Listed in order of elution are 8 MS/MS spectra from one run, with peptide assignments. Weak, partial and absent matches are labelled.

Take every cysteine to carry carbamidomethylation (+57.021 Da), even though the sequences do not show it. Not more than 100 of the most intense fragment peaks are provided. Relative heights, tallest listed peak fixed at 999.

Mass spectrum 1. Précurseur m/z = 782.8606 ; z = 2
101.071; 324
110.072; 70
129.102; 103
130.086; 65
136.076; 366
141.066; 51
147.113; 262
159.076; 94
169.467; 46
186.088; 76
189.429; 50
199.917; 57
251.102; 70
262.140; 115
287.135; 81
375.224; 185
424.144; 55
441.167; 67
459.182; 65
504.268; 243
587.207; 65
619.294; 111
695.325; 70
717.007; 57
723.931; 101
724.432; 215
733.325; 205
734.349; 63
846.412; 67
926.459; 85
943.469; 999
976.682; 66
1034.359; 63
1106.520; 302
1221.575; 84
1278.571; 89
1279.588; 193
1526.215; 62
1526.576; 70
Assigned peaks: 147.113 is y(1); 262.140 is y(2); 375.224 is y(3); 504.268 is y(4); 619.294 is y(5); 733.325 is y(6); 846.412 is y(7); 943.469 is y(8); 1106.520 is y(9); 1221.575 is y(10); 1278.571 is y(11); 159.076 is b(2); 287.135 is b(3); 459.182 is b(5); 129.102 is y(1)-H2O; 130.086 is y(1)-NH3; 926.459 is y(8)-NH3; 695.325 is y(12)-NH3²⁺; 141.066 is b(2)-H2O; 441.167 is b(5)-H2O; 186.088 is int(GQ); 101.071 is imm(Q); 136.076 is imm(Y)
Likeliest peptide: TGQGDYPLNN[Deamidated]ELDK
Confidence in the match: good
Modified residues: deamidation on N10
Error: +0.9 ppm
Cleavages seen: 12 of 13
Residues the ladder does not order: T1-G2

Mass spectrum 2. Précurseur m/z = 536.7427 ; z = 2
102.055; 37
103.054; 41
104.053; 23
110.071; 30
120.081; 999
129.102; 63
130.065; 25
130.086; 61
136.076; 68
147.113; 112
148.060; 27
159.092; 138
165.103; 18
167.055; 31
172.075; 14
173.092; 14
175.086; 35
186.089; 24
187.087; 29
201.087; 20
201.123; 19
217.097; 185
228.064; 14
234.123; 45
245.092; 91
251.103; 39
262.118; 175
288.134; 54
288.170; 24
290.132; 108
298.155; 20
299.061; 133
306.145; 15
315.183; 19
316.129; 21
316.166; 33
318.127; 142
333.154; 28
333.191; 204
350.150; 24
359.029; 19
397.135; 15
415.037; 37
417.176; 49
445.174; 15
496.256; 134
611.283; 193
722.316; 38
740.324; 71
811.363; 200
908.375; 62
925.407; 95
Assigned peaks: 147.113 is y(1); 333.191 is y(2); 496.256 is y(3); 611.283 is y(4); 306.145 is y(4)²⁺; 740.324 is y(5); 811.363 is y(6); 925.407 is y(7); 262.118 is b(2); 333.154 is b(3); 129.102 is y(1)-H2O; 130.086 is y(1)-NH3; 315.183 is y(2)-H2O; 316.166 is y(2)-NH3; 722.316 is y(5)-H2O; 245.092 is b(2)-NH3; 316.129 is b(3)-NH3; 445.174 is b(4)-NH3; 234.123 is a(2); 173.092 is int(AE-CO); 186.089 is int(NA); 201.087 is int(AE); 350.150 is int(YW); 102.055 is imm(E); 120.081 is imm(F); 136.076 is imm(Y); 159.092 is imm(W)
Likeliest peptide: FNAEN[Deamidated]YWK
Confidence in the match: firm
Modified residues: deamidation on N5
Error: +4.4 ppm
Cleavages seen: 7 of 7
Residues the ladder does not order: none

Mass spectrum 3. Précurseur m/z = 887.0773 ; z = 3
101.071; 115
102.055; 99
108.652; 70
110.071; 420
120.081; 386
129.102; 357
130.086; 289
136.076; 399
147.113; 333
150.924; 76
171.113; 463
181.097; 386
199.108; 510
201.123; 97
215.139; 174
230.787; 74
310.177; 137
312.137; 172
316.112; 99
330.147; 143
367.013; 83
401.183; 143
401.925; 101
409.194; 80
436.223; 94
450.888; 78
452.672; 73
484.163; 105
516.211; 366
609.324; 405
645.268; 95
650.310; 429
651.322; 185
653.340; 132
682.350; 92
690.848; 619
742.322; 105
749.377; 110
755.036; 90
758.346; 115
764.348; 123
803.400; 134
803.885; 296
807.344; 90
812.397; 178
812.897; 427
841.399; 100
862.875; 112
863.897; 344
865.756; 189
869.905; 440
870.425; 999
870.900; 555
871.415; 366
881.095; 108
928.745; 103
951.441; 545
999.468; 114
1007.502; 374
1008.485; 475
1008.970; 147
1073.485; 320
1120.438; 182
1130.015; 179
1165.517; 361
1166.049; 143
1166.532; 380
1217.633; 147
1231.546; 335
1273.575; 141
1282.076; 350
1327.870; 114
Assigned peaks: 147.113 is y(1); 1007.502 is y(8); 1217.633 is y(10); 609.324 is y(10)²⁺; 690.848 is y(11)²⁺; 812.397 is y(13)²⁺; 869.905 is y(14)²⁺; 951.441 is y(15)²⁺; 1130.015 is y(18)²⁺; 1165.517 is y(19)²⁺; 199.108 is b(2); 330.147 is b(3); 401.183 is b(4); 516.211 is b(5); 758.346 is b(7); 129.102 is y(1)-H2O; 130.086 is y(1)-NH3; 682.350 is y(11)-NH3²⁺; 803.400 is y(13)-H2O²⁺; 803.885 is y(13)-NH3²⁺; 999.468 is y(16)-NH3²⁺; 181.097 is b(2)-H2O; 312.137 is b(3)-H2O; 171.113 is a(2); 316.112 is int(ADE); 409.194 is int(DRH); 101.071 is imm(Q); 102.055 is imm(E); 110.071 is imm(H); 136.076 is imm(Y)
Likeliest peptide: PTMADELYN[Deamidated]QDYPIHSVEDRHK
Confidence in the match: good
Modified residues: deamidation on N9
Error: +3.0 ppm
Cleavages seen: 11 of 21
Residues the ladder does not order: P1-T2, E6-L7, Q10-D11, P13-I14, H15-H21

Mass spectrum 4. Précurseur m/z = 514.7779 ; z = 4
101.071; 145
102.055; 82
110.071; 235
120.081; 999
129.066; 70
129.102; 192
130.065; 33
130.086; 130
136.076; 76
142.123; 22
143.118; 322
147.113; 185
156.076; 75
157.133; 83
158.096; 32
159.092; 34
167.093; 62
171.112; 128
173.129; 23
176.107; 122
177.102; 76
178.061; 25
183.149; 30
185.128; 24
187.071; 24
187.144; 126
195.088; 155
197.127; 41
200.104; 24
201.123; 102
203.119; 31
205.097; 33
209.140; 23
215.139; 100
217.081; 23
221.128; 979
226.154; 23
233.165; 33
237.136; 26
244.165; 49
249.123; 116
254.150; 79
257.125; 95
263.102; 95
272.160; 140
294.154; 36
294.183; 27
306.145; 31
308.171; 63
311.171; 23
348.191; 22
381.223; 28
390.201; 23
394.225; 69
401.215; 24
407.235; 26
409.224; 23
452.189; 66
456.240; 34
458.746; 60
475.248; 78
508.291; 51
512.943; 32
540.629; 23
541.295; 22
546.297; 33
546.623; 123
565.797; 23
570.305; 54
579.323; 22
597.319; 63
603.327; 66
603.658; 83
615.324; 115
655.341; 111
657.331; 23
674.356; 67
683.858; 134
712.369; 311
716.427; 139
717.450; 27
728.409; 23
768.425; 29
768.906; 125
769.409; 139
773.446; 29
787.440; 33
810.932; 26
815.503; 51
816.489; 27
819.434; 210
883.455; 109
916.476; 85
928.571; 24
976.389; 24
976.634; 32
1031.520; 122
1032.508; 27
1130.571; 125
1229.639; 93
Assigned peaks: 147.113 is y(1); 390.201 is y(3); 546.297 is y(4); 674.356 is y(5); 787.440 is y(6); 394.225 is y(6)²⁺; 916.476 is y(7); 458.746 is y(7)²⁺; 1031.520 is y(8); 1130.571 is y(9); 565.797 is y(9)²⁺; 1229.639 is y(10); 615.324 is y(10)²⁺; 683.858 is y(11)²⁺; 456.240 is y(11)³⁺; 712.369 is y(12)²⁺; 475.248 is y(12)³⁺; 768.906 is y(13)²⁺; 512.943 is y(13)³⁺; 819.434 is y(14)²⁺; 546.623 is y(14)³⁺; 603.327 is y(16)³⁺; 249.123 is b(2); 306.145 is b(3); 129.102 is y(1)-H2O; 130.086 is y(1)-NH3; 657.331 is y(5)-NH3; 401.215 is b(4)-H2O; 221.128 is a(2); 143.118 is int(GL-CO); 167.093 is int(GH-CO); 171.112 is int(GL); 177.102 is int(FG-CO); 187.144 is int(LT-CO); 195.088 is int(GH); 197.127 is int(LT-H2O); 205.097 is int(FG); 209.140 is int(HV-CO); 215.139 is int(LT); 237.136 is int(HV); 254.150 is int(GLT-H2O); 272.160 is int(GLT); 294.154 is int(GHV); 308.171 is int(LGH); 101.071 is imm(Q); 102.055 is imm(E); 110.071 is imm(H); 120.081 is imm(F); 603.658 is y(16)³⁺+i; 769.409 is y(13)²⁺+i
Likeliest peptide: TFGLTLGHVVDEIQRNEK
Confidence in the match: firm
Modified residues: none
Error: +3.7 ppm
Cleavages seen: 15 of 17
Residues the ladder does not order: T1-F2, N16-E17

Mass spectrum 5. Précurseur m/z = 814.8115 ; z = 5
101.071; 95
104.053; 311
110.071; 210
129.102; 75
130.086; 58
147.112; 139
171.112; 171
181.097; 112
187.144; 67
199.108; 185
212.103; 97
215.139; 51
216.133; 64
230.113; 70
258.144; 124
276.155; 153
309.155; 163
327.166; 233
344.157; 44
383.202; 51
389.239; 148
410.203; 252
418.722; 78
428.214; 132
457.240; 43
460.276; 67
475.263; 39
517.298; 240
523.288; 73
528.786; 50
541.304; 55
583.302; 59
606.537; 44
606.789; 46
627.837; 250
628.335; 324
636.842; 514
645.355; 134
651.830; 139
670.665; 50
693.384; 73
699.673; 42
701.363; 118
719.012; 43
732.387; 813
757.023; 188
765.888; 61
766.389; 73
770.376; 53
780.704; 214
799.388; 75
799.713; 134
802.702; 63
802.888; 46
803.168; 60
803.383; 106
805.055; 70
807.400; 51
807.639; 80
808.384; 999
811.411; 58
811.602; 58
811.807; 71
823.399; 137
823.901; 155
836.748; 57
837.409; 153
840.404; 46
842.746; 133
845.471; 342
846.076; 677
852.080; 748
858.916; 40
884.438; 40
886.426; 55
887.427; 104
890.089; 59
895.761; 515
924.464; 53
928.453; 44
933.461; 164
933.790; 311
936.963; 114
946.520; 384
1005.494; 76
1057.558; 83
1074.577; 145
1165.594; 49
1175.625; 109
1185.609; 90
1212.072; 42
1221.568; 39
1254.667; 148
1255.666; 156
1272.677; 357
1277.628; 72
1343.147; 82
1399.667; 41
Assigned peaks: 147.112 is y(1); 276.155 is y(2); 389.239 is y(3); 460.276 is y(4); 517.298 is y(5); 645.355 is y(6); 732.387 is y(7); 845.471 is y(8); 946.520 is y(9); 1074.577 is y(10); 1175.625 is y(11); 1272.677 is y(12); 636.842 is y(12)²⁺; 693.384 is y(13)²⁺; 541.304 is b(5); 628.335 is b(6); 383.202 is b(7)²⁺; 418.722 is b(8)²⁺; 475.263 is b(9)²⁺; 1165.594 is b(11); 583.302 is b(11)²⁺; 651.830 is b(12)²⁺; 701.363 is b(13)²⁺; 765.888 is b(14)²⁺; 823.399 is b(15)²⁺; 858.916 is b(16)²⁺; 887.427 is b(17)²⁺; 936.963 is b(18)²⁺; 1005.494 is b(19)²⁺; 670.665 is b(19)³⁺; 699.673 is b(20)³⁺; 757.023 is b(22)³⁺; 780.704 is b(23)³⁺; 852.080 is b(25)³⁺; 1343.147 is b(26)²⁺; 895.761 is b(26)³⁺; 1399.667 is b(27)²⁺; 933.461 is b(27)³⁺; 129.102 is y(1)-H2O; 130.086 is y(1)-NH3; 258.144 is y(2)-H2O; 1057.558 is y(10)-NH3; 528.786 is y(10)-H2O²⁺; 1254.667 is y(12)-H2O; 627.837 is y(12)-H2O²⁺; 928.453 is b(18)-NH3²⁺; 1212.072 is b(24)-H2O²⁺; 811.411 is precursor-NH3⁵⁺; 171.112 is int(PT-CO); 181.097 is int(PT-H2O); 187.144 is int(TL-CO); 199.108 is int(PT); 212.103 is int(TQ-H2O); 215.139 is int(TL); 230.113 is int(TQ); 309.155 is int(PTQ-H2O); 327.166 is int(PTQ); 344.157 is int(SQGA); 428.214 is int(PTQT); 101.071 is imm(Q); 104.053 is imm(M); 110.071 is imm(H); 766.389 is b(14)²⁺+i; 823.901 is b(15)²⁺+i; 933.790 is b(27)³⁺+i; 1255.666 is y(12)-H2O+i
Likeliest peptide: DGRVISHAISEHVEDAGVHSGDATLMLPTQTISQGAIEK
Confidence in the match: firm
Modified residues: none
Error: +0.9 ppm
Cleavages seen: 31 of 38
Residues the ladder does not order: D1-I5, S10-E11, G21-D22, T24-L25

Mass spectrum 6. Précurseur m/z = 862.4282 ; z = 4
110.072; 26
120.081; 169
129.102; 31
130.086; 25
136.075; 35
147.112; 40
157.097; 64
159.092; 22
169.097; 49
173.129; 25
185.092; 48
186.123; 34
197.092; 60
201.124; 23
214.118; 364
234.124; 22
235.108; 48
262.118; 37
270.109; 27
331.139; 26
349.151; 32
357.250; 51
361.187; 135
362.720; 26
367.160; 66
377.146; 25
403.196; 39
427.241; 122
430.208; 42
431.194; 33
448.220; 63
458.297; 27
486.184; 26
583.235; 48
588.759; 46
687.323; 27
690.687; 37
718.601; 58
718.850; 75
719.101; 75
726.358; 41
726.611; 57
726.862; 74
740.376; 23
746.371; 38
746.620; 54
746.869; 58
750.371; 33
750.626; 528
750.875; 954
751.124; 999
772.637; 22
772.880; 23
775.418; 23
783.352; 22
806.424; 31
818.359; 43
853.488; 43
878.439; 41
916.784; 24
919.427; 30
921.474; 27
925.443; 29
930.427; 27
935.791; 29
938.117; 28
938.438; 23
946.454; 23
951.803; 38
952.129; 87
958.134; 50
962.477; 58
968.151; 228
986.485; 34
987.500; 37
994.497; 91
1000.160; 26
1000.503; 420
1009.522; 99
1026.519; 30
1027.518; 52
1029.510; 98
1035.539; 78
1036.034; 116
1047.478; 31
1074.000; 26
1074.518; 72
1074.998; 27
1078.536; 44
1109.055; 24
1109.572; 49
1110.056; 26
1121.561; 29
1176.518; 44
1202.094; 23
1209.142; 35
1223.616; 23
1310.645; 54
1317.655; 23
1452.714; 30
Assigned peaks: 147.112 is y(1); 362.720 is y(5)²⁺; 853.488 is y(6); 427.241 is y(6)²⁺; 1035.539 is y(16)²⁺; 690.687 is y(16)³⁺; 1109.055 is y(17)²⁺; 1209.142 is y(19)²⁺; 806.424 is y(19)³⁺; 878.439 is y(21)³⁺; 916.784 is y(22)³⁺; 935.791 is y(23)³⁺; 968.151 is y(24)³⁺; 1000.503 is y(25)³⁺; 1029.510 is y(26)³⁺; 1078.536 is y(27)³⁺; 214.118 is b(2); 361.187 is b(3); 448.220 is b(4); 129.102 is y(1)-H2O; 130.086 is y(1)-NH3; 1026.519 is y(16)-H2O²⁺; 197.092 is b(2)-NH3; 430.208 is b(4)-H2O; 431.194 is b(4)-NH3; 186.123 is a(2); 270.109 is int(PGD); 331.139 is int(NFS-H2O); 349.151 is int(NFS); 367.160 is int(PPGD); 403.196 is int(FPGT); 486.184 is int(PGDTN[Deamidated]); 583.235 is int(PPGDTN[Deamidated]); 110.072 is imm(H); 120.081 is imm(F); 136.075 is imm(Y); 159.092 is imm(W); 1036.034 is y(16)²⁺+i
Likeliest peptide: VNFSPPGDTN[Deamidated]SLFPGTWYLERVDEQHRRK
Confidence in the match: fair
Not ruled out: VNFSPPGDTNSLFPGTWYLERVDEQHRRK selected as M+1 (speculative)

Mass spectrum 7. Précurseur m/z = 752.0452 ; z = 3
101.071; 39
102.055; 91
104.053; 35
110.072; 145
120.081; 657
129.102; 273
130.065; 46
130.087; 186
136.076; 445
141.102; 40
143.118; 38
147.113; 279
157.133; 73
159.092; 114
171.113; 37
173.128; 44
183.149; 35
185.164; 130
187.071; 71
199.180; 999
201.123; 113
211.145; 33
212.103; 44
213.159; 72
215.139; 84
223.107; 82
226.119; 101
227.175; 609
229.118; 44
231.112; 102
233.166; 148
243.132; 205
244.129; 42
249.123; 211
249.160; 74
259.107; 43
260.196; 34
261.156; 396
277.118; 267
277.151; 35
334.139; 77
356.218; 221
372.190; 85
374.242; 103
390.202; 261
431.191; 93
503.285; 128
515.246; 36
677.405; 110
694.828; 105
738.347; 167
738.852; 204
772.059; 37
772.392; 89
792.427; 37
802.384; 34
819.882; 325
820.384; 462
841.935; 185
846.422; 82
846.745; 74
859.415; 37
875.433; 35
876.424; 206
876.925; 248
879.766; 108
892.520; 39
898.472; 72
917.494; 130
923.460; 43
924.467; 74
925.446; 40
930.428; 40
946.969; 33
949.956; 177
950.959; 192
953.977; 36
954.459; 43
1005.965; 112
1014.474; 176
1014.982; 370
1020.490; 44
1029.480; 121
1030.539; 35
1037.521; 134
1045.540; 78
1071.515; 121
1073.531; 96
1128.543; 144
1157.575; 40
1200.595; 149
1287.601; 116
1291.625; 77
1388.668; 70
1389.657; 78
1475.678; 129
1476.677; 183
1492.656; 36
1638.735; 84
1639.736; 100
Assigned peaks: 147.113 is y(1); 261.156 is y(2); 374.242 is y(3); 677.405 is y(5); 792.427 is y(6); 923.460 is y(7); 1037.521 is y(8); 1200.595 is y(9); 1287.601 is y(10); 1388.668 is y(11); 694.828 is y(11)²⁺; 1475.678 is y(12); 738.347 is y(12)²⁺; 1638.735 is y(13); 819.882 is y(13)²⁺; 876.424 is y(14)²⁺; 949.956 is y(15)²⁺; 1014.474 is y(16)²⁺; 227.175 is b(2); 356.218 is b(3); 503.285 is b(4); 129.102 is y(1)-H2O; 130.087 is y(1)-NH3; 244.129 is y(2)-NH3; 1020.490 is y(8)-NH3; 1005.965 is y(16)-NH3²⁺; 199.180 is a(2); 215.139 is int(LE-CO); 243.132 is int(LE); 249.123 is int(EF-CO); 259.107 is int(EF-H2O); 277.118 is int(EF); 372.190 is int(LEF-H2O); 390.202 is int(LEF); 102.055 is imm(E); 104.053 is imm(M); 120.081 is imm(F); 136.076 is imm(Y); 738.852 is y(12)²⁺+i; 820.384 is y(13)²⁺+i; 876.925 is y(14)²⁺+i; 1014.982 is y(16)²⁺+i; 1476.677 is y(12)+i; 1639.736 is y(13)+i
Likeliest peptide: ILEFLYSTSYNMDRFINK
Confidence in the match: firm
Modified residues: none
Error: -0.1 ppm
Cleavages seen: 15 of 17
Residues the ladder does not order: R14-F15

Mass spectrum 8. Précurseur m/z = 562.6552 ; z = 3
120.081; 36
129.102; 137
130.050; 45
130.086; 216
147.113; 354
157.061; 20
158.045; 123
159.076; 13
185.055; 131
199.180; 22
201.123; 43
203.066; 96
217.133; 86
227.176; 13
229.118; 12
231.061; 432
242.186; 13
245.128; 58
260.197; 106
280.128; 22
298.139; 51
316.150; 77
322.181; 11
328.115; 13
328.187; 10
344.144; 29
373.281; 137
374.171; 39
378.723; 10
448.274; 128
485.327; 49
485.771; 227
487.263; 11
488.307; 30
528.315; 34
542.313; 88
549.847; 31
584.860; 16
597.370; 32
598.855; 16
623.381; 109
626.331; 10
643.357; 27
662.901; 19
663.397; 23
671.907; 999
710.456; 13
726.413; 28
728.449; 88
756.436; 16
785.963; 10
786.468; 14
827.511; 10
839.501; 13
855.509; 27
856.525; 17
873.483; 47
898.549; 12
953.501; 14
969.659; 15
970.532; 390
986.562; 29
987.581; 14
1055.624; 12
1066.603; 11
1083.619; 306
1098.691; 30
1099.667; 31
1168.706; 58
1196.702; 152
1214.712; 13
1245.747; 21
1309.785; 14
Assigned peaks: 147.113 is y(1); 260.197 is y(2); 373.281 is y(3); 488.307 is y(4); 485.327 is y(8)²⁺; 1098.691 is y(9); 549.847 is y(9)²⁺; 1245.747 is y(10); 623.381 is y(10)²⁺; 671.907 is y(11)²⁺; 448.274 is y(11)³⁺; 728.449 is y(12)²⁺; 785.963 is y(13)²⁺; 231.061 is b(2); 344.144 is b(3); 129.102 is y(1)-H2O; 130.086 is y(1)-NH3; 242.186 is y(2)-H2O; 662.901 is y(11)-H2O²⁺; 663.397 is y(11)-NH3²⁺; 203.066 is a(2); 316.150 is a(3); 199.180 is int(LI-CO); 201.123 is int(DI-CO); 217.133 is int(PF-CO); 227.176 is int(LI); 229.118 is int(DI); 245.128 is int(PF); 328.187 is int(IVD); 374.171 is int(PFE); 643.357 is int(PFELR); 756.436 is int(PFELRI); 120.081 is imm(F); 786.468 is y(13)²⁺+i
Likeliest peptide: N[Deamidated]DIPFELRIVDLIK
Confidence in the match: firm
Modified residues: deamidation on N1
Error: +2.2 ppm
Cleavages seen: 10 of 13
Residues the ladder does not order: L7-V10

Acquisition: Sample from Homo sapiens. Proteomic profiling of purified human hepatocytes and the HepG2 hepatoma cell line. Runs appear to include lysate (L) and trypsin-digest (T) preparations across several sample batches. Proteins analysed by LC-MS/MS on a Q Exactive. Sample conditions: method: Q Exactive, LC-MS/MS. Protein digestion was performed with trypsin. Frag. method: HCD.